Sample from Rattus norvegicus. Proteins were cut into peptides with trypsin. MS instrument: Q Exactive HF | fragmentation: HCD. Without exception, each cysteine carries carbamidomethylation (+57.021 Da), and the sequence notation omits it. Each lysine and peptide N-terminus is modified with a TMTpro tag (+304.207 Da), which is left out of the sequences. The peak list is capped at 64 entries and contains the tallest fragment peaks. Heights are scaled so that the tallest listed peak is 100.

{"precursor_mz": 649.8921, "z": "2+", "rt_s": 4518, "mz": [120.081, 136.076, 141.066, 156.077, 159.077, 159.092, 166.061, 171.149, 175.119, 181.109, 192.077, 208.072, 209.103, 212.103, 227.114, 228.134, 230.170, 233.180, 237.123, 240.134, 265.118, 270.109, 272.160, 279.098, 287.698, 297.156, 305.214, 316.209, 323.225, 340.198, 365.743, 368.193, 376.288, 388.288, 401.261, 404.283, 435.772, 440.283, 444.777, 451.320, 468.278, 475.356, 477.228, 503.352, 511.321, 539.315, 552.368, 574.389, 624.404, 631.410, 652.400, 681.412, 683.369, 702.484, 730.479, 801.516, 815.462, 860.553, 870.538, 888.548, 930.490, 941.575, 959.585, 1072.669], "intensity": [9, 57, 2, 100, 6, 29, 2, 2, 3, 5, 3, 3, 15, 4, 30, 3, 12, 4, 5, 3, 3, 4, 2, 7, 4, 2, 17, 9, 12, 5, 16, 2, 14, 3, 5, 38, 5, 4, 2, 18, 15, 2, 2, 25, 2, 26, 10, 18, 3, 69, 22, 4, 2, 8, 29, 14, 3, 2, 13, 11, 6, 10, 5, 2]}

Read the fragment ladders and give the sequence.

Precursor (2+) at m/z 649.8921: neutral mass 1297.770 Da.

y series, C-terminal residue first, counted from water plus a proton (19.018):
y1 156.077: +137.059 = H
y2 227.114: +71.037 = A
y3 340.198: +113.084 = L/I
Step from the final y ion to the whole peptide (MH+): 958.58 = residues left unassigned

Series: b; read from: N-terminus; start: a proton (1.007):
b1 404.283: +403.276 = V with the terminal +304.21
b2 503.352: +99.069 = V
b3 574.389: +71.037 = A
b4 631.410: +57.021 = G
b5 730.479: +99.069 = V
b6 801.516: +71.037 = A
b7 888.548: +87.032 = S
b8 959.585: +71.037 = A
b9 1072.669: +113.084 = L/I
Gap from the last b ion to MH+ - H2O: 208.10 = possibly A + H (order not shown)

Peptide: VVAGVASALAH | calculated mass: 1297.768 Da. The mass differences alone cannot distinguish L from I.

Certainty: 99%
Peaks accounted for: {"y1": 156.077, "y2": 227.114, "y3": 340.198, "b1": 404.283, "b2": 503.352, "b3": 574.389, "b4": 631.410, "b5": 730.479, "b6": 801.516, "b7": 888.548, "b8": 959.585, "b9": 1072.669, "y2-H2O": 209.103, "b7-H2O": 870.538, "b8-H2O": 941.575, "a1": 376.288, "a2": 475.356, "a5": 702.484, "a7": 860.553, "int AS-H2O": 141.066, "int AS": 159.077, "int VAG": 228.134, "int SAL": 272.160, "cleaved tag": 305.214}